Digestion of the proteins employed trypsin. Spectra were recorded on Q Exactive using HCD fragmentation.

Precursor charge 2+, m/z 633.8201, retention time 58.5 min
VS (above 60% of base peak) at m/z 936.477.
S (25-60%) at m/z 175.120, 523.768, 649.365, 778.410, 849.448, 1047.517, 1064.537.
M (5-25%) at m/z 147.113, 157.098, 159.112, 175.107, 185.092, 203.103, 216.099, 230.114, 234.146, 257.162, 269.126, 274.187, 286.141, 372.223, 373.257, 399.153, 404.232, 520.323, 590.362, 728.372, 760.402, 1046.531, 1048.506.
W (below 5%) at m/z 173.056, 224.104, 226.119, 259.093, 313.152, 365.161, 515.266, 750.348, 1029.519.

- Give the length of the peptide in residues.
  11 amino acid residues.

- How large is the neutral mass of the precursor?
  First m/z − 1.00728, then × 2: 1265.626 Da.

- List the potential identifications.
  TTQSAEEFVVR (prob. 99%)

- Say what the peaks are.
  175.120 (y(1)), 274.187 (y(2)), 373.257 (y(3)), 520.323 (y(4)), 649.365 (y(5)), 778.410 (y(6)), 849.448 (y(7)), 936.477 (y(8)), 1064.537 (y(9)), 203.103 (b(2)), 257.162 (y(2)-NH3), 760.402 (y(6)-H2O), 1046.531 (y(9)-H2O), 1047.517 (y(9)-NH3), 523.768 (y(9)-H2O^2), 185.092 (b(2)-H2O), 313.152 (b(3)-H2O), 175.107 (a(2)), 216.099 (int. QS), 230.114 (int. TQ), 259.093 (int. EE)

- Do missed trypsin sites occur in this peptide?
  None present.

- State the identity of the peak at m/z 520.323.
  m/z 520.323 = y(4); the last 4 residues (FVVR), charge 1+.

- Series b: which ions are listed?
  b2.

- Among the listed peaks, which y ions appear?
  y1, y2, y3, y4, y5, y6, y7, y8 and y9.